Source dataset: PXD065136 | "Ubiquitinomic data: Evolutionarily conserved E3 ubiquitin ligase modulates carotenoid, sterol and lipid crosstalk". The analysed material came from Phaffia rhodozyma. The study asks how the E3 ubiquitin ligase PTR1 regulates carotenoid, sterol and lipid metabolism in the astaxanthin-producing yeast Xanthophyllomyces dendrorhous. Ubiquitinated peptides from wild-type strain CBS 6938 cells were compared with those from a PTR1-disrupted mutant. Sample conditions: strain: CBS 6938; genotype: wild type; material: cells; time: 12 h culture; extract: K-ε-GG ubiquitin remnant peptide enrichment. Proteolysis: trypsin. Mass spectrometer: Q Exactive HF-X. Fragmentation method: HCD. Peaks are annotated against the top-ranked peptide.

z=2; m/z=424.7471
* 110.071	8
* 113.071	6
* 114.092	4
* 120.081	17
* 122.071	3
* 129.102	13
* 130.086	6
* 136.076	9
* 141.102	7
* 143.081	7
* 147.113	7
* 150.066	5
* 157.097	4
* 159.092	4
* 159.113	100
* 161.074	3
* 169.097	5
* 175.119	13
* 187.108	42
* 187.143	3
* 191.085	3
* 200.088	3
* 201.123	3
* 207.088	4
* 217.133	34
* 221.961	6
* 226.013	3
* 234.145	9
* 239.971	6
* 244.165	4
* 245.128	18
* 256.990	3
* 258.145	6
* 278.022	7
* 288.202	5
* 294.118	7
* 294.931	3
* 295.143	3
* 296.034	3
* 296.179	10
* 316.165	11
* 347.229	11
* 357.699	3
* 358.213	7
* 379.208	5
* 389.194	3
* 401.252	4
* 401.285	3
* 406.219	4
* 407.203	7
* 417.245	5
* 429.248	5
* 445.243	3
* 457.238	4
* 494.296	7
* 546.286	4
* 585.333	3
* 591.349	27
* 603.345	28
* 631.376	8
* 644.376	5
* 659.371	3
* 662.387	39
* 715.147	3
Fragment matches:
159.113	a2
187.108	b2
662.387	y6
217.133	int PF-CO
591.349	y5
245.128	int PF
120.081	imm. F
129.102	y1-H2O
316.165	int APF
347.229	y3
296.179	y5^2+
234.145	y2
494.296	y4
358.213	int PFL
147.113	y1
130.086	y1-NH3
258.145	b3
169.097	b2-H2O
429.248	int APFL
644.376	y6-H2O
201.123	int LS
445.243	int PFLS
Peptide: SVAPFLSK 99%
Modifications: none
Molecular formula: C40H65N9O11
Monoisotopic mass: 847.4804 Da
Bond coverage: 6 of 7
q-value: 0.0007
From protein: Uncharacterized conserved protein (A0A0F7SSX2)
Residues: 173-180
Precursor neutral mass: 847.480 Da
Residues the ladder does not order: S1-V2